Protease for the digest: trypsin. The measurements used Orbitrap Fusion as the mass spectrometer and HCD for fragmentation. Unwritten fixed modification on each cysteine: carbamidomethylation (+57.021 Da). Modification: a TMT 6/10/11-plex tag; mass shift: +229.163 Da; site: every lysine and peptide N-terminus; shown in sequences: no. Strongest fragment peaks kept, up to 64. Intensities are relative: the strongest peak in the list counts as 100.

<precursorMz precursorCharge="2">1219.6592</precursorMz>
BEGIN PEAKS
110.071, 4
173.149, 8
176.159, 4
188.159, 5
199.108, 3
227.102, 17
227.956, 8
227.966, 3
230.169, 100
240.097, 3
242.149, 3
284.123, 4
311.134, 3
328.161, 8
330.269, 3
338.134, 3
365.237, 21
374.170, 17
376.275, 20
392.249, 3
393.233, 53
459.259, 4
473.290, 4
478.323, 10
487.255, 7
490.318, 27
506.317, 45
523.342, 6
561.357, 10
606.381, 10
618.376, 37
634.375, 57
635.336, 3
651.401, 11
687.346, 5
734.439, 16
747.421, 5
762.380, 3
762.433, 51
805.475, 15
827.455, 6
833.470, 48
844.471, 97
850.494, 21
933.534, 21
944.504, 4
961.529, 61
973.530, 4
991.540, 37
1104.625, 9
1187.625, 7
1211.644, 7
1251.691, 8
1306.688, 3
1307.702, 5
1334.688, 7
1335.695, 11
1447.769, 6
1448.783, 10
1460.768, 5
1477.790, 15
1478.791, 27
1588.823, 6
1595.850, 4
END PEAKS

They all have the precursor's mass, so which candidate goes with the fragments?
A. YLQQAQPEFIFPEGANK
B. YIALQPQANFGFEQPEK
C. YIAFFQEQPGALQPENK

A fits best. Counting the matched b and y ions gives 19 for A, 4 for B and 5 for C.

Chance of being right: 0.99
Explained peaks: 199.11 -> int. PE-CO; 227.10 -> int. PE; 230.17 -> whole tag; 242.15 -> int. LQ; 284.12 -> int. PEG; 328.16 -> int. QQA; 365.24 -> a1; 374.17 -> int. PEF; 376.28 -> y1; 393.23 -> b1; 473.29 -> y2-NH3; 478.32 -> a2; 487.26 -> int. PEFI; 490.32 -> y2; 506.32 -> b2; 561.36 -> y3; 606.38 -> a3; 618.38 -> y4; 634.38 -> b3; 734.44 -> a4; 747.42 -> y5; 762.43 -> b4; 805.48 -> a5; 833.47 -> b5; 844.47 -> y6; 933.53 -> a6; 944.50 -> b6-NH3; 961.53 -> b6; 973.53 -> y7-H2O; 991.54 -> y7; 1104.63 -> y8; 1187.63 -> b8; 1251.69 -> y9; 1306.69 -> a9; 1334.69 -> b9; 1335.70 -> b9 13C; 1447.77 -> b10; 1448.78 -> b10 13C; 1460.77 -> y11-NH3; 1477.79 -> y11; 1588.82 -> y12-NH3